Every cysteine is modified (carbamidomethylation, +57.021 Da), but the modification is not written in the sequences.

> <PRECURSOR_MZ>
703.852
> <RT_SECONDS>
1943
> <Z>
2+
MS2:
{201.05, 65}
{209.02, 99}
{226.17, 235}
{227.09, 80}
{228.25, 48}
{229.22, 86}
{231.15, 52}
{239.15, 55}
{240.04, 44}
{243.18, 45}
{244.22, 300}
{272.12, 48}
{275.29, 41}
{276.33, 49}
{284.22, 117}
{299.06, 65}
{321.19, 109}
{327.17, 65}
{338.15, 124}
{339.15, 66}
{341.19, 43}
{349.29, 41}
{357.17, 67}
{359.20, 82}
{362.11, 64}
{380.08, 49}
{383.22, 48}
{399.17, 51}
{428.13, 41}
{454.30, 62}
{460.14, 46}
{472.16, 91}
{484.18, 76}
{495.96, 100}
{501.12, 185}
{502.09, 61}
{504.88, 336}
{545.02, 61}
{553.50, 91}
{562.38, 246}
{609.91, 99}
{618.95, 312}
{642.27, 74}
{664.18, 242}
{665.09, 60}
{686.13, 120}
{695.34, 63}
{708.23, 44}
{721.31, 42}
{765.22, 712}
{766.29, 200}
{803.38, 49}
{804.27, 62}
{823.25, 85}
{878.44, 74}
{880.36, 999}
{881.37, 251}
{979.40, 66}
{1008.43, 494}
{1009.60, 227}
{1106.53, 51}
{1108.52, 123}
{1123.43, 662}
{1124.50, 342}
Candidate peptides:
  GILDKDTYYYR [0.99]
Mods: none | Chemical formula: C65H95N15O20 | Theoretical neutral mass: 1405.6878 Da | Bond coverage: 8 of 10 | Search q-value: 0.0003 | Source protein: Cephalosporin-C deacetylase (cah, P94388) | Residues: 141-151 | Taxon: Bacillus subtilis | Measured neutral mass: 1405.689 Da | Residues the ladder does not order: G1-I2, Y10-R11
Ions assigned:
y2	338.15
y3	501.12
y4	664.18
y5	765.22
y5++	383.22
y6	880.36
y7	1008.43
y7++	504.88
y8	1123.43
y8++	562.38
y9++	618.95
b3	284.22
b4	399.17
b6	642.27
y2-NH3	321.19
y3-NH3	484.18
y8-NH3	1106.53
y9-H2O++	609.91
a8	878.44
y3 iso1	502.09
y4 iso1	665.09
y5 iso1	766.29
y6 iso1	881.37
y7 iso1	1009.60
y8 iso1	1124.50

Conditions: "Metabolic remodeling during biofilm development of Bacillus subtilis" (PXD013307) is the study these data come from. The sample analysed here came from Bacillus subtilis subsp. subtilis NCIB 3610 = ATCC 6051 = DSM 10. Conditions of this sample: strain: NCIB 3610; material: pellicle biofilm cells; time: 32 h. Digestion was done with trypsin. Frag. method: HCD. Fragment tolerance: 0.5 m/z.